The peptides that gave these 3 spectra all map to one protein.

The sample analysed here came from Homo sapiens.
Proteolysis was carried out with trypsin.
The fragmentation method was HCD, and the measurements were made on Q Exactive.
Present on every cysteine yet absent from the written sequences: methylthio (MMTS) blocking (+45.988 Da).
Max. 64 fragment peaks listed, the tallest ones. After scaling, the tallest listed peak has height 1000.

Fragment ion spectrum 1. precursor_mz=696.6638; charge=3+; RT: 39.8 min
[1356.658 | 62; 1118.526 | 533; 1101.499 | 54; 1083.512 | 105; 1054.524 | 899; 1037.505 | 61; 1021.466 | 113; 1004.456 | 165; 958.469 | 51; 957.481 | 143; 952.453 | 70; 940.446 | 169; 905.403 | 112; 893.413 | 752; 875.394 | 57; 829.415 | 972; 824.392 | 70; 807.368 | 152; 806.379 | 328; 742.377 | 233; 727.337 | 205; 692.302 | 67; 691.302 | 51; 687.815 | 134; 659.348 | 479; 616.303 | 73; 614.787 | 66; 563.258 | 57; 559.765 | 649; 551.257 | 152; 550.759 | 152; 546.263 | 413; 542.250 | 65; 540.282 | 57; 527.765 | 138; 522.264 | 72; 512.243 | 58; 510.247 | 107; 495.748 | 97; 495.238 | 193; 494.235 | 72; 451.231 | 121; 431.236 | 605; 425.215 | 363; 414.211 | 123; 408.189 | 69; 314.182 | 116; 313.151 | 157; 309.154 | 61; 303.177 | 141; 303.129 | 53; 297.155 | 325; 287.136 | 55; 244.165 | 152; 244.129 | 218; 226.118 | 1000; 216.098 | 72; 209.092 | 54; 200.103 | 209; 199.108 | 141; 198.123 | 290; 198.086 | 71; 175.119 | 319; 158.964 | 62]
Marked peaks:
y1 175.119
y2 303.177
y3 431.236
y4 546.263
y5 659.348
y6 806.379
y7 893.413
y8 1021.466
y9 1118.526
y9^2 559.765
b3 244.129
b6 540.282
y3-NH3 414.211
y7-CH4SO 829.415
y8-CH4SO 957.481
y8-NH3 1004.456
y9-CH4SO 1054.524
y9-NH3 1101.499
y9-CH4SO^2 527.765
y9-H2O^2 550.759
y9-NH3^2 551.257
y10-H2O^2 614.787
y12-CH4SO 1356.658
b3-H2O 226.118
b5-H2O 451.231
b6-H2O 522.264
b9-H2O 824.392
b10-H2O 952.453
internal QS-H2O 198.086
internal TP 199.108
internal QA 200.103
internal QS 216.098
internal AQS 287.136
internal PQA 297.155
internal QSS 303.129
internal SQP 313.151
internal PQAQ 425.215
internal PQAQS 512.243
Proposed peptide: AATPQAQSSQPQSM[Oxidation]LDQQR (confidence 99%)

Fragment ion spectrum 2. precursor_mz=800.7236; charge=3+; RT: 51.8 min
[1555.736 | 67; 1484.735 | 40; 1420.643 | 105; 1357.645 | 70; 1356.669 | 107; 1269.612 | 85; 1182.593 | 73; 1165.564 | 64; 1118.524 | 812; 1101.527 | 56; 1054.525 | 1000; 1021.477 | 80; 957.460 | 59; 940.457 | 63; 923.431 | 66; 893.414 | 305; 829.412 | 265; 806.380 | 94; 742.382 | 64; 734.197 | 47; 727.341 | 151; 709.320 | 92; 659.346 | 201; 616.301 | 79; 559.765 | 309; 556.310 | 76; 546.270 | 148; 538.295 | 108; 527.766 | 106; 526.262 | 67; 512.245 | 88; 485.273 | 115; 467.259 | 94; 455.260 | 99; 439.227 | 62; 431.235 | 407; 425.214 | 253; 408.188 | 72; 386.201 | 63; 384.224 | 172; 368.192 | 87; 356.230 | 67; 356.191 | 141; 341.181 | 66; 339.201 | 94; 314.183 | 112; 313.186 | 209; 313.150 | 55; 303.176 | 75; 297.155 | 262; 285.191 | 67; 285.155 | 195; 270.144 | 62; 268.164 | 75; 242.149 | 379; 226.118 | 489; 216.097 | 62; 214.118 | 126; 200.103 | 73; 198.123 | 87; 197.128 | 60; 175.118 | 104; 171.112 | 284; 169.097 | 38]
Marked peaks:
y1 175.118
y2 303.176
y3 431.235
y5 659.346
y6 806.380
y7 893.414
y8 1021.477
y9 1118.524
y9^2 559.765
y12 1420.643
b2 171.112
b3 242.149
b4 313.186
b5 384.224
b6 455.260
b7 556.310
y6-CH4SO 742.382
y7-CH4SO 829.412
y9-CH4SO 1054.525
y9-CH4SO^2 527.766
y11-CH4SO 1269.612
y14-CH4SO 1555.736
b7-H2O 538.295
a4 285.191
a5 356.230
internal PQ-CO 198.123
internal QA 200.103
internal AAA 214.118
internal QS 216.097
internal PQ 226.118
internal ATP 270.144
internal AAAA 285.155
internal PQA 297.155
internal SQP 313.150
internal AATP 341.181
internal PQAQ 425.214
internal PQAQS 512.245
Proposed peptide: AVAAAATPQAQSSQPQSM[Oxidation]LDQQR (confidence 99%)

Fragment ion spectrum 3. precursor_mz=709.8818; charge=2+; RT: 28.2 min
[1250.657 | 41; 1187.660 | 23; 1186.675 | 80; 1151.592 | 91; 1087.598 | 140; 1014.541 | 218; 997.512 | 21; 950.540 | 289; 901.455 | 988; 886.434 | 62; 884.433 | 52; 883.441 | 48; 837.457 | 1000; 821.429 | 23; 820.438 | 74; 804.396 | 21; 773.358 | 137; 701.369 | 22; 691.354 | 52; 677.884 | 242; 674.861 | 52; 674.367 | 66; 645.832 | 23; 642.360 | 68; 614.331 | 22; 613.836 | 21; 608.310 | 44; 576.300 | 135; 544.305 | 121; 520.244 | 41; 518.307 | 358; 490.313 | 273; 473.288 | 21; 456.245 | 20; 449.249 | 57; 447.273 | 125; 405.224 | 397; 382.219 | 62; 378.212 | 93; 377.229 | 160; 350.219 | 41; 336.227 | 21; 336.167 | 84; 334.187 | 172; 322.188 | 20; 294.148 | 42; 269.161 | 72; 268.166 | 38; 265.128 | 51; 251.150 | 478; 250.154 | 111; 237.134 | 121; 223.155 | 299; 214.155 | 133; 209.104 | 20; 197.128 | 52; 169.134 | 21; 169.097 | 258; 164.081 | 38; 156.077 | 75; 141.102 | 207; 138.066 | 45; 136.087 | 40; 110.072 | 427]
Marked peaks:
y2 294.148
y4 520.244
y6 804.396
y7 901.455
y8 1014.541
y9 1151.592
y9^2 576.300
y10 1250.657
y11^2 674.367
b2 169.097
b3 268.166
b4 405.224
b5 518.307
y4-CH4SO 456.245
y7-CH4SO 837.457
y7-H2O 883.441
y7-NH3 884.433
y8-CH4SO 950.540
y8-NH3 997.512
y9-CH4SO 1087.598
y9-CH4SO^2 544.305
y10-CH4SO 1186.675
y11-CH4SO^2 642.360
b3-H2O 250.154
a2 141.102
a4 377.229
a5 490.313
precursor-CH4SO^2 677.884
precursor-NH3^2 701.369
internal PV-CO 169.134
internal PV 197.128
internal HL-CO 223.155
internal VH 237.134
internal HL 251.150
internal PVH 334.187
internal VHL 350.219
internal PQR 382.219
internal PVHL 447.273
immonium H 110.072
Proposed peptide: APVHLPQRPEM[Oxidation]K (confidence 99%)

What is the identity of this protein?
Bromodomain-containing protein 4 (BRD4, O60885).

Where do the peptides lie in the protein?
APVHLPQRPEMK (1142-1153), AVAAAATPQAQSSQPQSMLDQQR (1303-1325), AATPQAQSSQPQSMLDQQR (1307-1325).

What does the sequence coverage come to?
Sequence coverage: 35/1362 residues, 3%.